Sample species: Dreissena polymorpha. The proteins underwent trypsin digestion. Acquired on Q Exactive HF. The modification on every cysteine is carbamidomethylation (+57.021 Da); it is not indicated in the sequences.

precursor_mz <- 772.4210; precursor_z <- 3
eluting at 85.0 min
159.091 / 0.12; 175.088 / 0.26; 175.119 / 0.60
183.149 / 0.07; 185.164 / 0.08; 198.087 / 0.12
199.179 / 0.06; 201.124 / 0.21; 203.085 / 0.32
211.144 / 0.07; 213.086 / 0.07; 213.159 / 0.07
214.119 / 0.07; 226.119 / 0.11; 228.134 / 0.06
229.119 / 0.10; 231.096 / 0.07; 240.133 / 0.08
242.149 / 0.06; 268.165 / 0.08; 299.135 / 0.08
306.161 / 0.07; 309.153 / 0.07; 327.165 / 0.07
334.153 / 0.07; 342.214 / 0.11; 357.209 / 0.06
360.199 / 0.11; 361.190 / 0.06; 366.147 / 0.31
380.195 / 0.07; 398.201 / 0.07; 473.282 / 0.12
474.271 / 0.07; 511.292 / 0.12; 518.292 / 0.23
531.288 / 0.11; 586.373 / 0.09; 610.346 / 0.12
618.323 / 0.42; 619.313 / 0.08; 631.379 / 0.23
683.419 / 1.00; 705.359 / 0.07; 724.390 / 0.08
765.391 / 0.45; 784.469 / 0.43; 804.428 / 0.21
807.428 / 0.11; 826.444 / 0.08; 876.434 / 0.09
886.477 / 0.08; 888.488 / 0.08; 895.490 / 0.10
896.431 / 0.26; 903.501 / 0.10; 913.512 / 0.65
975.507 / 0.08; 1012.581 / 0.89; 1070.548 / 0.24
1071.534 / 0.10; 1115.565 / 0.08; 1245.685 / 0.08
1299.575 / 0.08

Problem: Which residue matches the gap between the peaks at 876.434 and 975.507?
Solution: Observed difference: 99.073. Matching residue: valine (V). Residue mass: 99.068.

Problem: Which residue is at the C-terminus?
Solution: Arginine, R.

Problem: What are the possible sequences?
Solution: MAYPGATALVNTLVETPLIQGR, 99%

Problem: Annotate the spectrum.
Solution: 175.12 [y(1)]; 360.20 [y(3)]; 473.28 [y(4)]; 586.37 [y(5)]; 683.42 [y(6)]; 342.21 [y(6)^2]; 784.47 [y(7)]; 913.51 [y(8)]; 1012.58 [y(9)]; 203.09 [b(2)]; 366.15 [b(3)]; 876.43 [b(9)]; 975.51 [b(10)]; 895.49 [y(8)-18]; 1071.53 [b(11)-18]; 175.09 [a(2)]; 183.15 [PL-28 internal]; 185.16 [LV-28 internal]; 201.12 [VE-28 internal]; 211.14 [PL internal]; 213.09 [ET-18 internal]; 213.16 [LV internal]; 214.12 [VN internal]; 226.12 [PGA internal]; 229.12 [VE internal]; 231.10 [ET internal]; 242.15 [IQ internal]; 327.17 [PGAT internal]; 398.20 [PGATA internal]; 511.29 [PGATAL internal]

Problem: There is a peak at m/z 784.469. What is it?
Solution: For m/z 784.469, the assignment is y(7): the last 7 residues (TPLIQGR), charge 1+.

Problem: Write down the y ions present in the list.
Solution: y1, y3, y4, y5, y6, y7, y8 and y9.